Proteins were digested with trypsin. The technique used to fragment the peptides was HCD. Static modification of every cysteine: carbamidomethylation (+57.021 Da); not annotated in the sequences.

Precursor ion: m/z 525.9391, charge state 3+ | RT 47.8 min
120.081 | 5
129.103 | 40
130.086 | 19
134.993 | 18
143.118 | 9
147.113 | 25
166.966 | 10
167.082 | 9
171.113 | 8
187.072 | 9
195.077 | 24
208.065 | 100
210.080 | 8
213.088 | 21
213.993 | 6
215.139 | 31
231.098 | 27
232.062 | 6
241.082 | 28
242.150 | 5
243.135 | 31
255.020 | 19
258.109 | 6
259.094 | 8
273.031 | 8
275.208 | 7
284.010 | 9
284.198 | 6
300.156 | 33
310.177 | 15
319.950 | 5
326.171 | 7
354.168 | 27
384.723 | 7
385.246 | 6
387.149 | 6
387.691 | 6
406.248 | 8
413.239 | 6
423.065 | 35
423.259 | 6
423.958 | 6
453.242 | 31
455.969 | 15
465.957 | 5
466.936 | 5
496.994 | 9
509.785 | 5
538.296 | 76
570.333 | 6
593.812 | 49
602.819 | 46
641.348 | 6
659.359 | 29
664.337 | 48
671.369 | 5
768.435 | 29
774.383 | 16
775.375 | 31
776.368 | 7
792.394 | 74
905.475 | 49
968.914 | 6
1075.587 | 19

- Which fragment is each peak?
  - y1, 147.113
- y2, 275.208
- y3, 406.248
- y5, 664.337
- y6, 792.394
- y7, 905.475
- y7^2, 453.242
- y8^2, 509.785
- y9, 1075.587
- y9^2, 538.296
- y10^2, 602.819
- y11^2, 659.359
- b2, 259.094
- y1-18, 129.103
- y1-17, 130.086
- y6-18, 774.383
- y6-17, 775.375
- y6-18^2, 387.691
- y10-18^2, 593.812
- b2-18, 241.082
- b3-18, 354.168
- a2, 231.098
- int(GL-28), 143.118
- int(GL), 171.113
- int(EG), 187.072
- int(EL-28), 215.139
- int(IQ), 242.150
- int(EL), 243.135
- int(QE), 258.109
- int(GLI), 284.198
- int(LEG), 300.156
- int(QEQ(deam)), 387.149
- int(LEGL), 413.239

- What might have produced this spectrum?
  EELEGLIQEQ(deam)MKK
Reliability: near certain

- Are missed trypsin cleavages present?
  Count: 1. Location: after K12.

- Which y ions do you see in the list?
  y1, y2, y3, y5, y6, y7, y8, y9, y10 and y11.

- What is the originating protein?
  Beta-adducin (ADD2, P35612), residues 65 to 77.